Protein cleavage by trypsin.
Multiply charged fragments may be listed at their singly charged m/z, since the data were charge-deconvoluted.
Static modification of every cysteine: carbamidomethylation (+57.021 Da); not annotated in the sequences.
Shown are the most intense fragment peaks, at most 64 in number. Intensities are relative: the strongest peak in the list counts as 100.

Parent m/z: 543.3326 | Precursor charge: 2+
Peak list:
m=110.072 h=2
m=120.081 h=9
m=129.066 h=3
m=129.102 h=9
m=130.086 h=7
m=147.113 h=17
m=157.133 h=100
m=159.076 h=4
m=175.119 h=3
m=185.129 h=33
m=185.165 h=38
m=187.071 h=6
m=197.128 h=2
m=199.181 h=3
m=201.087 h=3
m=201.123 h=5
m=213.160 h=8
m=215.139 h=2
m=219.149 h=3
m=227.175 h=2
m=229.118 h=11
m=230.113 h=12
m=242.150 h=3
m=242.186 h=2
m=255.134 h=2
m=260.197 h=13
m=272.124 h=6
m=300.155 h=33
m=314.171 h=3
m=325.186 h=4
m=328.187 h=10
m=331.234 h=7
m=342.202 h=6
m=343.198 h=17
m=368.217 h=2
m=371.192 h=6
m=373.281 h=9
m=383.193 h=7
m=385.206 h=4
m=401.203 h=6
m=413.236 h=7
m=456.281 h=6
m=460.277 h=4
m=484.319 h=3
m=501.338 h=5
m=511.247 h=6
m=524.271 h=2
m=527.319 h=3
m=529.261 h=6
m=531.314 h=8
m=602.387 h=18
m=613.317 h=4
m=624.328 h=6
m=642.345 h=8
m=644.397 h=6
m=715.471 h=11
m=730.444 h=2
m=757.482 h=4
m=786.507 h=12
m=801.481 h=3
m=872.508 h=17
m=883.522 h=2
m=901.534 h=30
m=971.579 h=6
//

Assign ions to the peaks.
y(1) +K = 147.113 | y(2) +L = 260.197 | y(3) +L = 373.281 | y(4) +Q = 501.338 | y(5) +T = 602.387 | y(6) +L = 715.471 | y(7) +A = 786.507 | y(8) +D = 901.534 | b(2) +AL = 185.129 | b(3) +D = 300.155 | b(4) +A = 371.192 | y(1)-H2O = 129.102 | y(1)-NH3 = 130.086 | y(2)-H2O = 242.186 | y(8)-H2O = 883.522 | a(2) = 157.133 | a(4) = 343.198 | internal-DA-CO = 159.076 | internal-DA = 187.071 | internal-LT-H2O = 197.128 | internal-LL-CO = 199.181 | internal-LD-CO = 201.123 | internal-LT = 215.139 | internal-LL = 227.175 | internal-LD = 229.118 | internal-TQ = 230.113 | internal-QL = 242.150 | internal-DALT = 401.203 | internal-LDAL = 413.236 | internal-LTQL = 456.281

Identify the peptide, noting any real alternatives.
ALDALTQLLK, probability 99%

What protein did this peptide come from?
Dynactin subunit 1 (LOC126912239, A0A9R0E634, Spodoptera frugiperda), residues 738 to 747 (shared; other genes: 1).

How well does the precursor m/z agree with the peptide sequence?
With a calculated m/z of 543.3319, the error comes to +1.3 ppm.